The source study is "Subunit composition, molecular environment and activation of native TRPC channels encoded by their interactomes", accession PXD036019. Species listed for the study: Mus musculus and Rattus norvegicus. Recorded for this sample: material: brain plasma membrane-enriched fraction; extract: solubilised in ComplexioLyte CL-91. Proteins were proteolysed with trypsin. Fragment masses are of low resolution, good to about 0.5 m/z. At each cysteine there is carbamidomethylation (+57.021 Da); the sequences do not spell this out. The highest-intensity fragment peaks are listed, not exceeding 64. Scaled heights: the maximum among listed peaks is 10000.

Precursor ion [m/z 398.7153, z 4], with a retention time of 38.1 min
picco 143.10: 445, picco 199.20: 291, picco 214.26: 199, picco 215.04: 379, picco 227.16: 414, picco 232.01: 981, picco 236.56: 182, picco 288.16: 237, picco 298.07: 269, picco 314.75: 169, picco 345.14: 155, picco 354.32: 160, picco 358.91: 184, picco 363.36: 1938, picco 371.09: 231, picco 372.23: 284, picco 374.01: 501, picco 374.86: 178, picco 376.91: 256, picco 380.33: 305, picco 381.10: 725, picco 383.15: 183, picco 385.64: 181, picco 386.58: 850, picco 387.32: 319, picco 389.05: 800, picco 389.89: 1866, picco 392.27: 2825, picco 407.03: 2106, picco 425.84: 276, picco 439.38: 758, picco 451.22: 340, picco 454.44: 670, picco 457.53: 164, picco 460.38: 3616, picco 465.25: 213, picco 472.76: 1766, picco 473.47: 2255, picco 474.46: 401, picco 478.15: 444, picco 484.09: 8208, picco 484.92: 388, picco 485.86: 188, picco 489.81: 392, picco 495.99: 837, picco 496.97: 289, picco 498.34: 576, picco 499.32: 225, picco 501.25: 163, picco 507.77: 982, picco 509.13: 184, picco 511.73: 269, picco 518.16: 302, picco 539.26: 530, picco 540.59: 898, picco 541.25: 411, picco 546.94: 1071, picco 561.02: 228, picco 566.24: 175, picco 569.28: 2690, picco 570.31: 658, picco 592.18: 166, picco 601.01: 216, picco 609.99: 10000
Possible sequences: {"AAACPSSPHKIPLSR": "99%"}
Monoisotopic mass: 1590.8300 Da
Bonds covered: 6 of 14
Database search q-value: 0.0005
Precursor neutral mass: 1590.832 Da
Fragment annotation:
picco 143.10: 445 = b2, picco 199.20: 291 = ?, picco 214.26: 199 = ?, picco 215.04: 379 = ?, picco 227.16: 414 = ?, picco 232.01: 981 = ?, picco 236.56: 182 = ?, picco 288.16: 237 = ?, picco 298.07: 269 = ?, picco 314.75: 169 = ?, picco 345.14: 155 = ?, picco 354.32: 160 = ?, picco 358.91: 184 = ?, picco 363.36: 1938 = ?, picco 371.09: 231 = ?, picco 372.23: 284 = ?, picco 374.01: 501 = ?, picco 374.86: 178 = ?, picco 376.91: 256 = ?, picco 380.33: 305 = ?, picco 381.10: 725 = ?, picco 383.15: 183 = ?, picco 385.64: 181 = ?, picco 386.58: 850 = ?, picco 387.32: 319 = ?, picco 389.05: 800 = ?, picco 389.89: 1866 = ?, picco 392.27: 2825 = ?, picco 407.03: 2106 = y11³⁺ or b12³⁺, picco 425.84: 276 = y7²⁺, picco 439.38: 758 = ?, picco 451.22: 340 = ?, picco 454.44: 670 = ?, picco 457.53: 164 = ?, picco 460.38: 3616 = y12³⁺, picco 465.25: 213 = ?, picco 472.76: 1766 = ?, picco 473.47: 2255 = b14³⁺, picco 474.46: 401 = ?, picco 478.15: 444 = ?, picco 484.09: 8208 = y13³⁺, picco 484.92: 388 = ?, picco 485.86: 188 = ?, picco 489.81: 392 = ?, picco 495.99: 837 = ?, picco 496.97: 289 = ?, picco 498.34: 576 = ?, picco 499.32: 225 = ?, picco 501.25: 163 = ?, picco 507.77: 982 = y14³⁺, picco 509.13: 184 = ?, picco 511.73: 269 = ?, picco 518.16: 302 = ?, picco 539.26: 530 = ?, picco 540.59: 898 = ?, picco 541.25: 411 = ?, picco 546.94: 1071 = ?, picco 561.02: 228 = ?, picco 566.24: 175 = ?, picco 569.28: 2690 = ?, picco 570.31: 658 = ?, picco 592.18: 166 = ?, picco 601.01: 216 = ?, picco 609.99: 10000 = y11²⁺